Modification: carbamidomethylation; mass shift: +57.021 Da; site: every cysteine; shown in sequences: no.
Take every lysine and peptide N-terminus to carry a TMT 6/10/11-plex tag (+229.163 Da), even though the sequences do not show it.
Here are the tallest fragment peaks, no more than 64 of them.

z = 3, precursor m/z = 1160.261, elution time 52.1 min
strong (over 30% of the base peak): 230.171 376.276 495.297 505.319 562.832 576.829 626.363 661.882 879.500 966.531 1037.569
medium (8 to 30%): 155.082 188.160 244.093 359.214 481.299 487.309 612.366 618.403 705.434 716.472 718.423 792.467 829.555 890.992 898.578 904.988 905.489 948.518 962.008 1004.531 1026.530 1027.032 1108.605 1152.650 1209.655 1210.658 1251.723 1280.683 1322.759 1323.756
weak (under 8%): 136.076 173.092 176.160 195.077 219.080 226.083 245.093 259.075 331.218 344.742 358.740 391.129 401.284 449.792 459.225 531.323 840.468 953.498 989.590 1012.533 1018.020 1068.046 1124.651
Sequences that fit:
* EKLCYVALD(-18.01)FENEM(+15.99)ATAASSSSLEK (0.85)
PTMs: dehydration on D9 and oxidation on M14; Theoretical neutral mass: 3477.7616 Da; Bonds covered: 23 of 24; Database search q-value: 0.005
Peak assignments: {"intact tag": 230.171, "y1+": 376.276, "b6++": 626.363, "b7++": 661.882, "y7+": 966.531, "y2+": 505.319, "b5++": 576.829, "y8+": 1037.569, "b4++": 495.297, "y6+": 879.500, "y5+": 792.467, "y4+": 705.434, "b11++ isotope": 905.489, "b12++": 962.008, "y9+": 1108.605, "b13++ isotope": 1027.032, "y3+": 618.403, "b11++": 904.988, "b6+": 1251.723, "b5+": 1152.650, "b8++": 718.423, "y10+ isotope": 1210.658, "b13++": 1026.530, "b2+": 716.472, "b7+ isotope": 1323.756, "y10+": 1209.655, "b7+": 1322.759, "b1+": 359.214, "AT-H2O internal": 155.082, "b3+": 829.555, "y2-H2O+": 487.309, "EN internal": 244.093, "y7-H2O+": 948.518, "y11+": 1280.683, "AT internal": 173.092, "b2++": 358.740, "b4+": 989.590, "b13-NH3++": 1018.020, "EN-H2O internal": 226.083, "a1+": 331.218, "a5+": 1124.651, "NEM(+15.99) internal": 391.129, "D(-18.01)F internal": 245.093, "Y immonium": 136.076, "b12-NH3++": 953.498, "M(+15.99)A internal": 219.080, "b10++": 840.468}

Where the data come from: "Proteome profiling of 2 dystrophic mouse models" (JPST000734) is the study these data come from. The specimen is from Mus musculus. The protein sample was treated with trypsin for digestion. Acquisition details: instrument Q Exactive, fragmentation HCD.